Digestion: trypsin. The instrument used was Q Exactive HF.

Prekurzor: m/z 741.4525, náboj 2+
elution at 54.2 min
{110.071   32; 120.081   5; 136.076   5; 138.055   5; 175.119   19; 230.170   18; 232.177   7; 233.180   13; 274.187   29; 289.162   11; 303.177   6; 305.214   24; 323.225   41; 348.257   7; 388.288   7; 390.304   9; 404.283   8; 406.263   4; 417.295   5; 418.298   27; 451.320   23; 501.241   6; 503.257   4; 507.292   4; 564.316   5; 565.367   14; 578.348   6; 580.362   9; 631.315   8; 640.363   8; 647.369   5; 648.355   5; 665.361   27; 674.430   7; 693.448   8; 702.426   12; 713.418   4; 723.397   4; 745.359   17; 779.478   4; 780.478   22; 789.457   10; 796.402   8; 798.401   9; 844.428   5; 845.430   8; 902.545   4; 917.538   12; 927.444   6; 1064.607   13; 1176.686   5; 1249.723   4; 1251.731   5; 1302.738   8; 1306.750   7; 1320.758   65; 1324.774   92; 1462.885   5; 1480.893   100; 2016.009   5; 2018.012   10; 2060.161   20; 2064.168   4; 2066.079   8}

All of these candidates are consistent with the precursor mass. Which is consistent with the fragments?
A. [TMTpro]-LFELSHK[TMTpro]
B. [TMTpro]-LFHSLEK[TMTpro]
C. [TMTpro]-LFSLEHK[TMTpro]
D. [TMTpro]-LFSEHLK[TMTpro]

[TMTpro]-LFHSLEK[TMTpro], option B. Matched b and y ions: 5 for A, 11 for B, 5 for C and 5 for D.

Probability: 99%
Fragment assignments: 110.071 is imm H, 120.081 is imm F, 305.214 is intact tag, 390.304 is a(1), 418.298 is b(1), 451.320 is y(1), 507.292 is b(6)-H2O++, 565.367 is b(2), 580.362 is y(2), 674.430 is a(3), 693.448 is y(3), 702.426 is b(3), 780.478 is y(4), 789.457 is b(4), 902.545 is b(5), 917.538 is y(5), 1064.607 is y(6)